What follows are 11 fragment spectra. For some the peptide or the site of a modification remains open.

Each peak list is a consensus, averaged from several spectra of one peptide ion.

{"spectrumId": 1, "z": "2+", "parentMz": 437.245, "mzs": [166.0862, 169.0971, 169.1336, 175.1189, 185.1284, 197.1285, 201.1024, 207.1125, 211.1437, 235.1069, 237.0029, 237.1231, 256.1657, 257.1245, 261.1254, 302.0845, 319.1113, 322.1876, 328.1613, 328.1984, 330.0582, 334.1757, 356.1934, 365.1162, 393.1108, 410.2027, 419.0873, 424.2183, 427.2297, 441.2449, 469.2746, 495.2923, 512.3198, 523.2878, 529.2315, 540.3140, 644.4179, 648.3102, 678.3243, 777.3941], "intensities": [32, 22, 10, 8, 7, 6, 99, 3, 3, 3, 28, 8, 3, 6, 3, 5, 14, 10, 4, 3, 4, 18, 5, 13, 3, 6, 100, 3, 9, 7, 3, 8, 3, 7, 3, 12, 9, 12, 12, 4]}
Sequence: IAAANVPAF
ID confidence: secure
Residues whose order the peaks leave open: I1-A2, A4-N5
Interpreted peaks: 166.0862 [y1], 237.1231 [y2], 334.1757 [y3], 185.1284 [b2], 256.1657 [b3], 441.2449 [b5], 540.3140 [b6], 424.2183 [b5-17], 523.2878 [b6-17], 512.3198 [a6]

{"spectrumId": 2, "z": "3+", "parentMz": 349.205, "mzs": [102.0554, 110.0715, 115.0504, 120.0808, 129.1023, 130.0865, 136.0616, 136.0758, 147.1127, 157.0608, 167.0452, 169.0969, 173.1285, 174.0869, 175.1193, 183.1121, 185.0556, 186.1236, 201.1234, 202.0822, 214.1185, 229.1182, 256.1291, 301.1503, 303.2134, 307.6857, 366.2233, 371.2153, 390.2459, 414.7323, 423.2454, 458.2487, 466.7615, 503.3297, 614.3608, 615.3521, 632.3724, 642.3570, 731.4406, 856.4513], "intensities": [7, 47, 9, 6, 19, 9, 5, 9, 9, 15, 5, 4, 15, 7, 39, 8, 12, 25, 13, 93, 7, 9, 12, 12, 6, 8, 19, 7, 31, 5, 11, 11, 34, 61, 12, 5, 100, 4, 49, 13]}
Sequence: ISNVELSKR
ID confidence: secure
Residues whose order the peaks leave open: none
Interpreted peaks: 175.1193 [y1], 303.2134 [y2], 390.2459 [y3], 503.3297 [y4], 632.3724 [y5], 731.4406 [y6], 366.2233 [y6^2+], 423.2454 [y7^2+], 466.7615 [y8^2+], 201.1234 [b2], 614.3608 [y5-18], 615.3521 [y5-17], 307.6857 [y5-18^2+], 414.7323 [y7-17^2+], 458.2487 [y8-17^2+], 183.1121 [b2-18], 173.1285 [a2], 174.0869 [internal SN-28], 186.1236 [internal NV-28], 202.0822 [internal SN], 214.1185 [internal NV], 229.1182 [internal VE], 301.1503 [internal SNV], 102.0554 [imm. E]

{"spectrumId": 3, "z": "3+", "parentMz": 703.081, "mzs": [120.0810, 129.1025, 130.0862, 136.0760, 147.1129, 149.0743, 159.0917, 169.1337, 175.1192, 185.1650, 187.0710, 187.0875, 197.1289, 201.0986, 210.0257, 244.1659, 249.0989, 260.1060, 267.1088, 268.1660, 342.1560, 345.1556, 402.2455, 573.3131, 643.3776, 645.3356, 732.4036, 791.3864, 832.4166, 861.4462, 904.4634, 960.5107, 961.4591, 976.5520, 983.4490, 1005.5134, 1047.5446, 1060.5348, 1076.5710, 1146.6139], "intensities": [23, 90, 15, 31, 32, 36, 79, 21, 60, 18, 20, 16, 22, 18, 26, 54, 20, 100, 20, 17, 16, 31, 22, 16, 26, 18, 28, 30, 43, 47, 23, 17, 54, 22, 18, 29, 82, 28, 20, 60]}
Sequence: IKEHVTKPVVGYIAGVTAPK
ID confidence: uncertain
Interpreted peaks: 147.1129 [y1], 244.1659 [y2], 643.3776 [y7], 976.5520 [y10], 129.1025 [y1-18], 130.0862 [y1-17], 136.0760 [imm. Y]

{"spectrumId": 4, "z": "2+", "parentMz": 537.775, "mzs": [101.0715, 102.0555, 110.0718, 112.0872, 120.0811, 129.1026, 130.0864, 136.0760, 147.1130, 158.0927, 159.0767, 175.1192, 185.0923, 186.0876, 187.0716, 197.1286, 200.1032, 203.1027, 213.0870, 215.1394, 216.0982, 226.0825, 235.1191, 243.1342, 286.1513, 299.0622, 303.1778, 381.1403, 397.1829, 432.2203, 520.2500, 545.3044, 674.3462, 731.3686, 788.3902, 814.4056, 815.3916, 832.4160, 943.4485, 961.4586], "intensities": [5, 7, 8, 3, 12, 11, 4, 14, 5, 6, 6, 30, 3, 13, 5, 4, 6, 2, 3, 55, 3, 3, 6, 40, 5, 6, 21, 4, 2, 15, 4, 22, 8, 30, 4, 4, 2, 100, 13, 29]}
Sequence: IETGEIEQR
ID confidence: secure
Residues whose order the peaks leave open: none
Interpreted peaks: 175.1192 [y1], 303.1778 [y2], 432.2203 [y3], 545.3044 [y4], 674.3462 [y5], 731.3686 [y6], 832.4160 [y7], 961.4586 [y8], 243.1342 [b2], 158.0927 [y1-17], 286.1513 [y2-17], 814.4056 [y7-18], 815.3916 [y7-17], 943.4485 [y8-18], 215.1394 [a2], 159.0767 [internal TG], 187.0716 [internal GE], 101.0715 [imm. Q], 102.0555 [imm. E], 112.0872 [imm. R-17]

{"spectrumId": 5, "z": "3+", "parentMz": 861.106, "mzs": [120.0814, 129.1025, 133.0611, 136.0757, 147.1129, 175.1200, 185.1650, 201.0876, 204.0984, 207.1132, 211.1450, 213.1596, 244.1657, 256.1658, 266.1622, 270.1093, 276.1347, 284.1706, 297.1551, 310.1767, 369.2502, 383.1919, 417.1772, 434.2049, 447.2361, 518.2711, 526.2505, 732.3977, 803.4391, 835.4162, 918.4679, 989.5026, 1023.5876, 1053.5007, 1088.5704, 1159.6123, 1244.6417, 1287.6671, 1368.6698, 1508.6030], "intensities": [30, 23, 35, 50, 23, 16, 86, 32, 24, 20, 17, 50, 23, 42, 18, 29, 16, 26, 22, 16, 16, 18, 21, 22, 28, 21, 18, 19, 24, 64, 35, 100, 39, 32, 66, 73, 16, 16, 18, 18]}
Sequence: IFN[Deamidated]LGTGRAESFQAVADATLAYHK
ID confidence: probable
Residues whose order the peaks leave open: I1-F12, T19-L20
Interpreted peaks: 147.1129 [y1], 284.1706 [y2], 447.2361 [y3], 518.2711 [y4], 732.3977 [y6], 803.4391 [y7], 918.4679 [y8], 989.5026 [y9], 1088.5704 [y10], 1159.6123 [y11], 1287.6671 [y12], 129.1025 [y1-18], 266.1622 [y2-18], 201.0876 [internal AE], 276.1347 [internal FQ], 434.2049 [internal SFQA], 120.0814 [imm. F], 136.0757 [imm. Y]

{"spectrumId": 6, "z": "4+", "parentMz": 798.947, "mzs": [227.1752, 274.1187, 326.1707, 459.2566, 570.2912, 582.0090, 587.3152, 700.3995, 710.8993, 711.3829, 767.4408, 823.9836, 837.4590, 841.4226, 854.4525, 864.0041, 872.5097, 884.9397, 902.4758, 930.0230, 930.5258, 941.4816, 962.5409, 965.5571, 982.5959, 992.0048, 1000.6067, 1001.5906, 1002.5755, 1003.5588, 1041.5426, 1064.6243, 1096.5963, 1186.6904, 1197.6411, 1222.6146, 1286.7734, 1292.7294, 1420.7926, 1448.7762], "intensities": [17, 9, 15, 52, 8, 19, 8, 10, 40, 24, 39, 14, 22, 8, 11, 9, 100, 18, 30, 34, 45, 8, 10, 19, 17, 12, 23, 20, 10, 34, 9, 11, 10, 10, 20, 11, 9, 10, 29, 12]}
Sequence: ILSKLGVTTSWFDPLIGADIVKHLQPN[Deamidated]TK
ID confidence: favoured
Competing matches: ILSKLGVTTSWFDPLIGADIVKHLQ[Deamidated]PNTK - outside chance
Interpreted peaks for the leading candidate: 711.3829 [y13^2+], 930.5258 [y17^2+], 227.1752 [b2], 1000.6067 [b10], 1186.6904 [b11], 1448.7762 [b13], 570.2912 [y5-18], 864.0041 [y16-18^2+], 982.5959 [b10-18], 1420.7926 [a13], 326.1707 [internal DPL]

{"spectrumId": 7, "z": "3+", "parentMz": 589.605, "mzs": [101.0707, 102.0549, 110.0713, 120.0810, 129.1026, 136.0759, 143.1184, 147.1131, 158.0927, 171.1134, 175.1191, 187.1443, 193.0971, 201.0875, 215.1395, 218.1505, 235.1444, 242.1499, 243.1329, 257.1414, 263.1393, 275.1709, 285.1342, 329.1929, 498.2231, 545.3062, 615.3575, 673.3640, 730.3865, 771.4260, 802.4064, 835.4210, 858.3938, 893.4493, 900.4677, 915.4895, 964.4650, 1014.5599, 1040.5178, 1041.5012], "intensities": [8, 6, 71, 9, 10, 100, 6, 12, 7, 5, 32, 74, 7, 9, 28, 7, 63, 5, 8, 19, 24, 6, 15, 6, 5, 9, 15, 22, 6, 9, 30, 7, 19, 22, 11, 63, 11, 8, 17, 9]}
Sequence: IGYLSSSHGIEDDAM[Oxidation]R
ID confidence: uncertain
Competing matches: AESHDAGDISFSDIFR - outside chance
Interpreted peaks for the leading candidate: 175.1191 [y1], 171.1134 [b2], 158.0927 [y1-17], 329.1929 [y3-64], 858.3938 [y8-64], 143.1184 [a2], 102.0549 [imm. E], 110.0713 [imm. H], 136.0759 [imm. Y]

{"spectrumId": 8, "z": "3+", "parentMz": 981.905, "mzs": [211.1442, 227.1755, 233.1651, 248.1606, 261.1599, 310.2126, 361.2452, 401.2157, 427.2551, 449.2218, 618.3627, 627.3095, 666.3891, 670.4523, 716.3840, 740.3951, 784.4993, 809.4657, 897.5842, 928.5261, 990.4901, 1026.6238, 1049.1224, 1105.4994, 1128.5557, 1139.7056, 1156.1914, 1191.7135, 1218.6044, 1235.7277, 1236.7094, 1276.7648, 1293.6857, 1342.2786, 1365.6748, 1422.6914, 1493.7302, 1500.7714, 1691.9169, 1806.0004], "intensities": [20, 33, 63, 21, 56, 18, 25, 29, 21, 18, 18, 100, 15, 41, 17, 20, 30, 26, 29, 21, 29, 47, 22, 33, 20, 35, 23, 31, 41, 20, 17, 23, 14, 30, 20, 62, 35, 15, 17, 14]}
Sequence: IFMGLATIFLERDLALIEINPLVITK
ID confidence: secure
Residues whose order the peaks leave open: I1-F2, T7-I8, F9-A15, P21-V23, T25-K26
Interpreted peaks: 248.1606 [y2], 361.2452 [y3], 670.4523 [y6], 784.4993 [y7], 897.5842 [y8], 1026.6238 [y9], 1139.7056 [y10], 1049.1224 [y18^2+], 1156.1914 [y20^2+], 1191.7135 [y21^2+], 1276.7648 [y23^2+], 1342.2786 [y24^2+], 261.1599 [b2], 449.2218 [b4], 1691.9169 [b15], 716.3840 [b7-18], 233.1651 [a2], 211.1442 [internal PL], 227.1755 [internal LI], 310.2126 [internal PLV], 427.2551 [internal ALIE]

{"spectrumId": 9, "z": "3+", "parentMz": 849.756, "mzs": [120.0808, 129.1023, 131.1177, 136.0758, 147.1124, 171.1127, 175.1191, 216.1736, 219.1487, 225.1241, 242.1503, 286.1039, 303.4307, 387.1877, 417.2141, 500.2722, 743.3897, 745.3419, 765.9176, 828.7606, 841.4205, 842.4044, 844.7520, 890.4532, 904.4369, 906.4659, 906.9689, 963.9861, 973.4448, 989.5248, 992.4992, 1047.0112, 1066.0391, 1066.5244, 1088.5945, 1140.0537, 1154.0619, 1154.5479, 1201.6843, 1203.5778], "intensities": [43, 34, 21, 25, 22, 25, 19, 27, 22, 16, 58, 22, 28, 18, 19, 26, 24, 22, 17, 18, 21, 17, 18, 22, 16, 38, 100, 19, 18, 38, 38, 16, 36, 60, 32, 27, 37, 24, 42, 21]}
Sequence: IGVM[Oxidation]FGNPETTTGGN[Deamidated]ALKFYASVR
ID confidence: favoured
Competing matches: IGVM[Oxidation]FGN[Deamidated]PETTTGGNALKFYASVR - outside chance
Interpreted peaks for the leading candidate: 175.1191 [y1], 743.3897 [y14^2+], 906.9689 [y17^2+], 963.9861 [y18^2+], 992.4992 [y19^2+], 1066.0391 [y20^2+], 171.1127 [b2], 417.2141 [b4], 120.0808 [imm. F], 136.0758 [imm. Y], 1066.5244 [y20^2+ isotope]

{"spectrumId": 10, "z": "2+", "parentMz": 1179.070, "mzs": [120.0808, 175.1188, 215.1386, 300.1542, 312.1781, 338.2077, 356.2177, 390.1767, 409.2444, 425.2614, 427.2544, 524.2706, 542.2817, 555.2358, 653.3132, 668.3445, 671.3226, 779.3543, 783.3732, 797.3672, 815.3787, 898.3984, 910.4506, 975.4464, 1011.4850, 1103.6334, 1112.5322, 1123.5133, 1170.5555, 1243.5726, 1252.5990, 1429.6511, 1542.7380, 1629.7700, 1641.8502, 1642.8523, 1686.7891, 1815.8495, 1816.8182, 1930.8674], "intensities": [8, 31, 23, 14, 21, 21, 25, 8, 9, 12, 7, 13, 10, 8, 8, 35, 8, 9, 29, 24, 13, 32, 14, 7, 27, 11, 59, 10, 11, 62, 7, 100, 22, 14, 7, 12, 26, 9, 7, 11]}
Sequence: ILELYMN[Deamidated]EVYLGQSGDNEIR
ID confidence: uncertain
Competing matches: ILELYMNEVYLGQSGDN[Deamidated]EIR - outside chance
Interpreted peaks for the leading candidate: 175.1188 [y1], 975.4464 [y9], 356.2177 [b3], 338.2077 [b3-18], 1252.5990 [b10-17], 1170.5555 [precursor-17^2+]

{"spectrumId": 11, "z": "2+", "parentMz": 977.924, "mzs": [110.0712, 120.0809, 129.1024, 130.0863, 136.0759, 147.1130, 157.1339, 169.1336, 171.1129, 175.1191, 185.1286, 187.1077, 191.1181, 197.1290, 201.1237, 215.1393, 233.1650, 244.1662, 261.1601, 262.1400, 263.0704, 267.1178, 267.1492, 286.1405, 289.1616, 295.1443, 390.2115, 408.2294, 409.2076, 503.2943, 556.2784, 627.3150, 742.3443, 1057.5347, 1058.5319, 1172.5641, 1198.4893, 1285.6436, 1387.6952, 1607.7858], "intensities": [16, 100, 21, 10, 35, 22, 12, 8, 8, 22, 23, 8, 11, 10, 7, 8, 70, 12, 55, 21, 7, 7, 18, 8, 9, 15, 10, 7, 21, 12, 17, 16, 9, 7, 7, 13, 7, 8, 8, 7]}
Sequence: IFFADVM[Oxidation]DEEDAFFDK
ID confidence: secure
Residues whose order the peaks leave open: I1-F2, A4-E10
Interpreted peaks: 147.1130 [y1], 262.1400 [y2], 409.2076 [y3], 556.2784 [y4], 627.3150 [y5], 742.3443 [y6], 261.1601 [b2], 408.2294 [b3], 129.1024 [y1-18], 130.0863 [y1-17], 1198.4893 [y10-64], 233.1650 [a2], 263.0704 [internal M[Oxidation]D], 267.1492 [internal FF-28], 286.1405 [internal ADV], 295.1443 [internal FF], 120.0809 [imm. F]

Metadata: The material is from Escherichia coli. Fragmentation: HCD.